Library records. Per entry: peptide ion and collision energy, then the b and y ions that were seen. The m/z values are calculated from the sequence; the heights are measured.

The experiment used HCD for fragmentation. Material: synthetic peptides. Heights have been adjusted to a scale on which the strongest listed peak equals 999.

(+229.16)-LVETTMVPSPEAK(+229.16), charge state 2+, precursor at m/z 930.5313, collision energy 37
343.254 ... 589 "b(1)"
376.276 ... 320 "y(1)"
442.323 ... 350 "b(2)"
447.313 ... 370 "y(2)"
571.365 ... 380 "b(3)"
576.355 ... 30 "y(3)"
672.413 ... 240 "b(4)"
673.408 ... 669 "y(4)"
760.440 ... 130 "y(5)"
773.461 ... 509 "b(5)"
857.493 ... 999 "y(6)"
904.501 ... 500 "b(6)"
956.561 ... 130 "y(7)"
1003.570 ... 330 "b(7)"
1087.602 ... 50 "y(8)"
1187.654 ... 20 "b(9)"
1188.650 ... 50 "y(9)"
1289.697 ... 30 "y(10)"
1418.740 ... 20 "y(11)"
1517.808 ... 10 "y(12)"

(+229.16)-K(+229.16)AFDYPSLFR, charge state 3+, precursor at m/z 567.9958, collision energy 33
175.119 ... 230 "y(1)"
294.218 ... 90 "b(1)++"
310.182 ... 30 "y(5)++"
322.187 ... 20 "y(2)"
329.736 ... 80 "b(2)++"
403.270 ... 90 "b(3)++"
460.784 ... 999 "b(4)++"
522.303 ... 20 "y(4)"
542.316 ... 220 "b(5)++"
587.428 ... 10 "b(1)"
590.842 ... 40 "b(6)++"
619.356 ... 130 "y(5)"
634.358 ... 260 "b(7)++"
690.900 ... 200 "b(8)++"
764.434 ... 110 "b(9)++"
782.420 ... 370 "y(6)"
897.446 ... 40 "y(7)"
920.561 ... 10 "b(4)"
1044.515 ... 20 "y(8)"
1083.624 ... 10 "b(5)"
1115.552 ... 30 "y(9)"

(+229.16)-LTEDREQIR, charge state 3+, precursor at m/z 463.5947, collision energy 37
175.119 ... 809 "y(1)"
288.203 ... 170 "y(2)"
343.254 ... 340 "b(1)"
351.206 ... 929 "y(5)++"
408.720 ... 999 "y(6)++"
416.262 ... 300 "y(3)"
422.740 ... 150 "b(5)++"
444.302 ... 380 "b(2)"
487.261 ... 200 "b(6)++"
523.765 ... 180 "y(8)++"
545.304 ... 370 "y(4)"
551.291 ... 559 "b(7)++"
573.345 ... 470 "b(3)"
607.833 ... 230 "b(8)++"
688.371 ... 350 "b(4)"
701.405 ... 20 "y(5)"
1101.574 ... 10 "b(7)"

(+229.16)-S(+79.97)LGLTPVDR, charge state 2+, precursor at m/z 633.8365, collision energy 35
175.119 ... 999 "y(1)"
290.146 ... 60 "y(2)"
389.214 ... 10 "y(3)"
397.169 ... 200 "b(1)"
486.267 ... 320 "y(4)"
510.253 ... 20 "b(2)"
567.274 ... 80 "b(3)"
587.315 ... 150 "y(5)"
680.358 ... 110 "b(4)"
700.399 ... 40 "y(6)"
757.420 ... 200 "y(7)"
781.406 ... 50 "b(5)"
870.504 ... 200 "y(8)"
1092.554 ... 40 "b(8)"

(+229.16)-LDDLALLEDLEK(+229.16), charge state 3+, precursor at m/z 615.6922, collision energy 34
309.705 ... 30 "y(3)++"
343.254 ... 30 "b(1)"
376.276 ... 529 "y(1)"
505.318 ... 749 "y(2)"
573.308 ... 130 "b(3)"
618.402 ... 240 "y(3)"
686.392 ... 200 "b(4)"
733.429 ... 360 "y(4)"
757.429 ... 999 "b(5)"
862.472 ... 260 "y(5)"
870.513 ... 929 "b(6)"
975.556 ... 70 "y(6)"
983.597 ... 100 "b(7)"
1112.640 ... 30 "b(8)"
1227.667 ... 110 "b(9)"

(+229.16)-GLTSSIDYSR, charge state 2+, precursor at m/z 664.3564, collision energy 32
175.119 ... 200 "y(1)"
262.151 ... 30 "y(2)"
287.192 ... 90 "b(1)"
400.276 ... 130 "b(2)"
425.214 ... 889 "y(3)"
501.323 ... 60 "b(3)"
540.241 ... 30 "y(4)"
588.355 ... 60 "b(4)"
653.325 ... 20 "y(5)"
675.387 ... 160 "b(5)"
740.357 ... 30 "y(6)"
788.472 ... 90 "b(6)"
827.389 ... 60 "y(7)"
903.498 ... 999 "b(7)"
928.437 ... 120 "y(8)"
1041.521 ... 60 "y(9)"
1066.562 ... 110 "b(8)"
1153.594 ... 120 "b(9)"

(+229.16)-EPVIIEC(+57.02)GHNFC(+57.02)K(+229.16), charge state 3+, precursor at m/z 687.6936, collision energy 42
359.213 ... 889 "b(1)"
376.276 ... 400 "y(1)"
456.266 ... 250 "b(2)"
467.742 ... 60 "y(5)++"
536.306 ... 500 "y(2)"
555.334 ... 929 "b(3)"
576.268 ... 20 "y(7)++"
632.831 ... 20 "b(9)++"
668.418 ... 999 "b(4)"
683.375 ... 410 "y(3)"
689.853 ... 30 "b(10)++"
697.331 ... 10 "y(9)++"
781.502 ... 250 "b(5)"
797.418 ... 410 "y(4)"
910.545 ... 190 "b(6)"
934.477 ... 40 "y(5)"
991.498 ... 40 "y(6)"
1070.575 ... 60 "b(7)"
1127.597 ... 90 "b(8)"
1151.529 ... 30 "y(7)"
1280.571 ... 20 "y(8)"
1393.655 ... 10 "y(9)"

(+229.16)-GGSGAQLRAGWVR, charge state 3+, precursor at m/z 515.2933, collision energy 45
175.119 ... 999 "y(1)"
274.187 ... 90 "y(2)"
287.192 ... 50 "b(1)"
344.213 ... 60 "b(2)"
372.717 ... 10 "y(6)++"
429.259 ... 20 "y(7)++"
431.245 ... 180 "b(3)"
460.267 ... 170 "y(3)"
478.777 ... 110 "b(8)++"
488.267 ... 859 "b(4)"
493.288 ... 30 "y(8)++"
514.296 ... 30 "b(9)++"
517.288 ... 230 "y(4)"
528.807 ... 120 "y(9)++"
542.807 ... 170 "b(10)++"
557.317 ... 40 "y(10)++"
559.304 ... 490 "b(5)"
588.325 ... 430 "y(5)"
600.833 ... 20 "y(11)++"
629.344 ... 30 "y(12)++"
635.846 ... 80 "b(11)++"
685.381 ... 70 "b(12)++"
687.362 ... 350 "b(6)"
800.446 ... 50 "b(7)"